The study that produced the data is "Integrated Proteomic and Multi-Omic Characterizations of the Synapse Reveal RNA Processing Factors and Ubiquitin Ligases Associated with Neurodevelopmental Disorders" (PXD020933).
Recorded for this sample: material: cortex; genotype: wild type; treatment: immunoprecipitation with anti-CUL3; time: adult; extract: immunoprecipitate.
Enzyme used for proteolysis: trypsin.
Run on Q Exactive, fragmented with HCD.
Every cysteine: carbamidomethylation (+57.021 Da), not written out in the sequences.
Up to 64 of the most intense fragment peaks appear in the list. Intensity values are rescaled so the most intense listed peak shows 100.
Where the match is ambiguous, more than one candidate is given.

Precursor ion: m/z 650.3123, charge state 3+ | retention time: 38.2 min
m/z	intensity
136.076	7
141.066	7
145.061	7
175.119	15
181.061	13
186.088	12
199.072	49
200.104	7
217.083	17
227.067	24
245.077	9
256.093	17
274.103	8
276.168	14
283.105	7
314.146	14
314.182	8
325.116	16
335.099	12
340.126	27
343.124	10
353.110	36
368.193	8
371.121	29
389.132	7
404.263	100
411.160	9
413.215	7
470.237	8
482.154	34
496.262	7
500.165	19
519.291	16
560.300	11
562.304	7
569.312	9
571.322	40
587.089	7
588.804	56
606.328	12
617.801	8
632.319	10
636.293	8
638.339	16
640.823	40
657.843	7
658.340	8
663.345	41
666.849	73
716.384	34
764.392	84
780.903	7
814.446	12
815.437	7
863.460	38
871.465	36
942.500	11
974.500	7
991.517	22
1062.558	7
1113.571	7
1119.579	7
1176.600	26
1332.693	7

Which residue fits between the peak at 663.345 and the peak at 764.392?
The residue matching the gap of 101.047 is threonine (T), residue mass 101.048.

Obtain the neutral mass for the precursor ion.
It comes to 1947.915 Da, via (m/z − 1.00728) × 3.

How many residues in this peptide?
Length: 20 residues.

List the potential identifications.
EDGSEVGVGGAQVTGSN[Deamidated]TRK (99%)

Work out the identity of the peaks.
int GS = 145.06, int GGA = 186.09, int AQ = 200.10, a2 = 217.08, b2-H2O = 227.07, b2 = 245.08, a3 = 274.10, int GGAQ = 314.15, b4-H2O = 371.12, b4 = 389.13, y3 = 404.26, y9(2+) = 496.26, b5-H2O = 500.17, y4 = 519.29, y12(2+) = 588.80, y5 = 606.33, y13(2+) = 638.34, y14-H2O(2+) = 657.84, y14-NH3(2+) = 658.34, y6 = 663.35, y14(2+) = 666.85, y15(2+) = 716.38, y7 = 764.39, y16(2+) = 780.90, y8 = 863.46, y9-NH3 = 974.50, y9 = 991.52, y10 = 1062.56, y11 = 1119.58, y12 = 1176.60, y14 = 1332.69